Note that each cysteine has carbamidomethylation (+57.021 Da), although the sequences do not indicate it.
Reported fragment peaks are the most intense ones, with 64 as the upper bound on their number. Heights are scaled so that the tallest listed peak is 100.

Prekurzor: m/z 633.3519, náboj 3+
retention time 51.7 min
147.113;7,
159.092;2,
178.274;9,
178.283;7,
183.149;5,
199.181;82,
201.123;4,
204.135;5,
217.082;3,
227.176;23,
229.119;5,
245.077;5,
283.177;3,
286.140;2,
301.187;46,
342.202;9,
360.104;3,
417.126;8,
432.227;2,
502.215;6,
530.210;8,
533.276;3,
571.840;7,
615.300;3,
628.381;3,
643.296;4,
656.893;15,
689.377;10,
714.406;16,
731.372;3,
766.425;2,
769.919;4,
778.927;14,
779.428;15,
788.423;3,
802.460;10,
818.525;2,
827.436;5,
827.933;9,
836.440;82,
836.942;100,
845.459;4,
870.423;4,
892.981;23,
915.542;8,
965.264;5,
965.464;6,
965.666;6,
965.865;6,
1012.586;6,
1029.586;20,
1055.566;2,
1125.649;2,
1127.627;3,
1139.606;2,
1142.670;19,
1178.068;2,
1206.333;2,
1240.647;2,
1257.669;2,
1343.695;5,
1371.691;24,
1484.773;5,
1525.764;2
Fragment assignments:
147.11,y1
204.14,y2
301.19,y3
432.23,y4
533.28,y5
689.38,y6
802.46,y7
915.54,y8
1029.59,y9
1142.67,y10
571.84,y10²⁺
628.38,y11²⁺
656.89,y12²⁺
714.41,y13²⁺
778.93,y14²⁺
836.44,y15²⁺
892.98,y16²⁺
227.18,b2
342.20,b3
643.30,b6
283.18,y3-H2O
1125.65,y10-NH3
769.92,y14-H2O²⁺
827.44,y15-H2O²⁺
827.93,y15-NH3²⁺
199.18,a2
615.30,a6
201.12,internal ID-CO
217.08,internal DE-CO
229.12,internal ID
245.08,internal DE
286.14,internal DGL
360.10,internal DED
417.13,internal DEDG
779.43,y14²⁺+i
836.94,y15²⁺+i
Suggested sequence: IIDEDGLLNLIRTMPGK - almost certain
Mods: none
Calculated mass: 1897.0343 Da
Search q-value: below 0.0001
Protein match: Replication factor C subunit 1 (RFC1, P35251)
Location: 469-485
Taxon: Homo sapiens

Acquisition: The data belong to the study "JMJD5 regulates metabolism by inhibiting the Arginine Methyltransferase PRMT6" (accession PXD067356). Organisms in this study: Homo sapiens and Mus musculus. The sample: genotype: JMJD5 catalytically dead mutant. enzyme=trypsin. Run on Orbitrap Fusion Lumos, fragmented with HCD.